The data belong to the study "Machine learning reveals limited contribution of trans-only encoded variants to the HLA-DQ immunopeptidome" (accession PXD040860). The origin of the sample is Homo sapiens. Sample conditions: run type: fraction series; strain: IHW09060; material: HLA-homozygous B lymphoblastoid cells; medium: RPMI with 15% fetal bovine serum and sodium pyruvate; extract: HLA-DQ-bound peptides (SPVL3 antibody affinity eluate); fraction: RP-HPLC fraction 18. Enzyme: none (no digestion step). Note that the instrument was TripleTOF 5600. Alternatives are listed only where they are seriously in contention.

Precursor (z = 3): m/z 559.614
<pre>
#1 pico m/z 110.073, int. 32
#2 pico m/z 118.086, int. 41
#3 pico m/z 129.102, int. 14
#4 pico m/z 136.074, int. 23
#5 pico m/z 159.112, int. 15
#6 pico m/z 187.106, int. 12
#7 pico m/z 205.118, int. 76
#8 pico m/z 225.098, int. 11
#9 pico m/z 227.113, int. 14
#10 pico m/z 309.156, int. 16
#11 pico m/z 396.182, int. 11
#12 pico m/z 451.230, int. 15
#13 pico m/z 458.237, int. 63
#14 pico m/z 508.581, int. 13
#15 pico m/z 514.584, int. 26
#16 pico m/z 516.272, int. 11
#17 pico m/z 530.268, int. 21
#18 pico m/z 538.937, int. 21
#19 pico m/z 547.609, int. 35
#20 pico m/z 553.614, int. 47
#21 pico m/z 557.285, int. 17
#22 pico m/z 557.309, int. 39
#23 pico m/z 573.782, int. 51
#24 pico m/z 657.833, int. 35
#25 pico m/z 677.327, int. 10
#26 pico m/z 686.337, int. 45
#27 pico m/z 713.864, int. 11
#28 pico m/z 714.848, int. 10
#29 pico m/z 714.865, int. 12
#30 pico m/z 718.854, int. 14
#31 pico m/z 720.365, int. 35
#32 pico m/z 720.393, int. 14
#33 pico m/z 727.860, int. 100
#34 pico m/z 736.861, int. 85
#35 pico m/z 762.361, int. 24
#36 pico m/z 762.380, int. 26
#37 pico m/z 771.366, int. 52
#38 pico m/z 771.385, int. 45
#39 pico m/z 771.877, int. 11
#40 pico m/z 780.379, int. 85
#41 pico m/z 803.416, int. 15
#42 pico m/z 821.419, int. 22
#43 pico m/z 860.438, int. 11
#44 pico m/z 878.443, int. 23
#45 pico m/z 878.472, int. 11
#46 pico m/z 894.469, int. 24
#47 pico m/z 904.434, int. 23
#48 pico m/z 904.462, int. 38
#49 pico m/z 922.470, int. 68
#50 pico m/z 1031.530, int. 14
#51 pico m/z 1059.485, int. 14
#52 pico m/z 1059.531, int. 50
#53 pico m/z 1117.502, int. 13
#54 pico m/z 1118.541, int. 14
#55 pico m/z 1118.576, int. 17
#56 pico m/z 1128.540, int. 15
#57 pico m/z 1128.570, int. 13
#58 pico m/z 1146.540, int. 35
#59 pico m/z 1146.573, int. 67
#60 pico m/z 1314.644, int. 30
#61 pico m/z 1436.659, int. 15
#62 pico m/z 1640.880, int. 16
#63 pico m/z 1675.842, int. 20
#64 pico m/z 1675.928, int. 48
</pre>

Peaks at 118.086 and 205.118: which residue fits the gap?
Between the peaks lies a gap of 87.032, matching serine (S), for which the residue mass is 87.032.

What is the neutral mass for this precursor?
1675.820 Da [(m/z − 1.00728) × 3].

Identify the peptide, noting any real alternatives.
SRVDVYTTHSPAGTSV
How sure: 99%
Could also be: none

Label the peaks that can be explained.
110.073 -> imm. H, 118.086 -> y(1), 136.074 -> imm. Y, 187.106 -> y(2)-H2O, 205.118 -> y(2), 225.098 -> internal HS, 227.113 -> b(2)-NH3, 458.237 -> b(4), 530.268 -> b(9)^2, 553.614 -> prec-H2O^3, 557.309 -> b(5), 573.782 -> b(10)^2, 657.833 -> b(12)^2, 677.327 -> b(13)-H2O^2, 686.337 -> b(13)^2, 720.365 -> b(6), 727.860 -> b(14)-H2O^2, 736.861 -> b(14)^2, 771.366 -> b(15)-H2O^2, 771.877 -> b(15)-NH3^2, 780.379 -> b(15)^2, 803.416 -> b(7)-H2O, 821.419 -> b(7), 894.469 -> a(8), 904.462 -> b(8)-H2O, 922.470 -> b(8), 1031.530 -> a(9), 1059.531 -> b(9), 1118.576 -> a(10), 1128.540 -> b(10)-H2O, 1146.540 -> b(10), 1314.644 -> b(12)

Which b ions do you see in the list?
b4, b5, b6, b7, b8, b9, b10, b12, b13, b14 and b15.

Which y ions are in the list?
y1 and y2.